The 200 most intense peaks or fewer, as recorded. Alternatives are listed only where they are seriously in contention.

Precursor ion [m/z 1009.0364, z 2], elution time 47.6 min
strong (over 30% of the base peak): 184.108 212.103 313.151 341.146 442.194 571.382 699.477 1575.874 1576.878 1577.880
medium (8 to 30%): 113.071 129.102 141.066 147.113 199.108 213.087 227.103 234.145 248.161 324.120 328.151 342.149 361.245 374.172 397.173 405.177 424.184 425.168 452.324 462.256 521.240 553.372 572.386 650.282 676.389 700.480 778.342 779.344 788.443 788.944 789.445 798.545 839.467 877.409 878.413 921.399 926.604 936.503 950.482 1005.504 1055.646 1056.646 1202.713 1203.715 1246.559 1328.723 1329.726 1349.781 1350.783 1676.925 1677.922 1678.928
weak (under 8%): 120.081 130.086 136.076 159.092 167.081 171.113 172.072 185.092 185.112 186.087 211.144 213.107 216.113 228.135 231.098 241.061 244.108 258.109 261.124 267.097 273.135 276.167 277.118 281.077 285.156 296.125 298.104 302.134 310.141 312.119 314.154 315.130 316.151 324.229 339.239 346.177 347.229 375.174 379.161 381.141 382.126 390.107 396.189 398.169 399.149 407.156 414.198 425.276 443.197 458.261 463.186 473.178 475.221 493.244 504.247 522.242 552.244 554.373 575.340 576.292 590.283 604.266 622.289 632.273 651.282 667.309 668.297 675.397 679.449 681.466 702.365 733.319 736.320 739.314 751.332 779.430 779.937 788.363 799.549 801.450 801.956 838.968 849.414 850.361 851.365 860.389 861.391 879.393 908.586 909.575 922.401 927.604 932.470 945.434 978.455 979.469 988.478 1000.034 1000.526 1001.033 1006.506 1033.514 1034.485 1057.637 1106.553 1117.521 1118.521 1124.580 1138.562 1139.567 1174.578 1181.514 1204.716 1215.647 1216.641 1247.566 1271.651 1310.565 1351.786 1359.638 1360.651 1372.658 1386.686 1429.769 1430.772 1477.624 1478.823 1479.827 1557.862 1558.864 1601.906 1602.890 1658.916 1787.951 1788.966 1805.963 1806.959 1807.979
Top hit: (+26.02)-NAETPEFFEQVKPLLTK (0.90)
Mods: an acetaldehyde adduct on the N-terminus
Precursor mass error: +0.7 ppm
Explained intensity: 71%
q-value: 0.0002
Order not fixed by the main ion series: P13-L14
Explained peaks: [(147.11, "y1"), (248.16, "y2"), (361.25, "y3"), (571.38, "y5"), (699.48, "y6"), (798.55, "y7"), (926.60, "y8"), (1055.65, "y9"), (1202.71, "y10"), (1349.78, "y11"), (675.40, "y11^2"), (1478.82, "y12"), (1575.87, "y13"), (788.44, "y13^2"), (1676.93, "y14"), (838.97, "y14^2"), (1805.96, "y15"), (141.07, "b1"), (212.10, "b2"), (341.15, "b3"), (442.19, "b4"), (129.10, "y1-H2O"), (130.09, "y1-NH3"), (553.37, "y5-H2O"), (681.47, "y6-H2O"), (908.59, "y8-H2O"), (909.58, "y8-NH3"), (1557.86, "y13-H2O"), (1558.86, "y13-NH3"), (1658.92, "y14-H2O"), (1787.95, "y15-H2O"), (324.12, "b3-NH3"), (424.18, "b4-H2O"), (425.17, "b4-NH3"), (521.24, "b5-H2O"), (650.28, "b6-H2O"), (113.07, "a1"), (184.11, "a2"), (313.15, "a3"), (414.20, "a4"), (1000.03, "prec-H2O^2"), (1000.53, "prec-NH3^2"), (171.11, "internal TP-CO"), (199.11, "internal TP"), (211.14, "internal PL"), (213.09, "internal ET-H2O"), (227.10, "internal PE"), (228.14, "internal QV"), (231.10, "internal ET"), (258.11, "internal EQ"), (277.12, "internal EF"), (302.13, "internal AET"), (310.14, "internal ETP-H2O"), (324.23, "internal PLL"), (328.15, "internal ETP"), (339.24, "internal KPL"), (374.17, "internal PEF"), (405.18, "internal FEQ"), (425.28, "internal PLLT"), (452.32, "internal KPLL"), (475.22, "internal TPEF"), (504.25, "internal FEQV"), (552.24, "internal FFEQ"), (778.34, "internal PEFFEQ"), (120.08, "Imm-F"), (185.11, "a2 isotope"), (213.11, "b2 isotope"), (314.15, "a3 isotope"), (342.15, "b3 isotope"), (375.17, "internal PEF isotope"), (443.20, "b4 isotope"), (522.24, "b5-H2O isotope"), (554.37, "y5-H2O isotope"), (572.39, "y5 isotope"), (651.28, "b6-H2O isotope"), (700.48, "y6 isotope"), (779.34, "internal PEFFEQ isotope"), (788.94, "y13^2 isotope"), (789.45, "y13^2 2nd isotope"), (799.55, "y7 isotope"), (839.47, "y14^2 isotope"), (927.60, "y8 isotope"), (1001.03, "prec-NH3^2 isotope"), (1056.65, "y9 isotope"), (1203.72, "y10 isotope"), (1204.72, "y10 2nd isotope"), (1350.78, "y11 isotope"), (1351.79, "y11 2nd isotope"), (1479.83, "y12 isotope"), (1576.88, "y13 isotope"), (1577.88, "y13 2nd isotope"), (1677.92, "y14 isotope"), (1678.93, "y14 2nd isotope"), (1788.97, "y15-H2O isotope"), (1806.96, "y15 isotope")]

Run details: The specimen is from Prevotella intermedia ATCC 25611 = DSM 20706. The sample: strain: ATCC 25611. Digestion: trypsin. What were the spectra measured on? Orbitrap Fusion Lumos.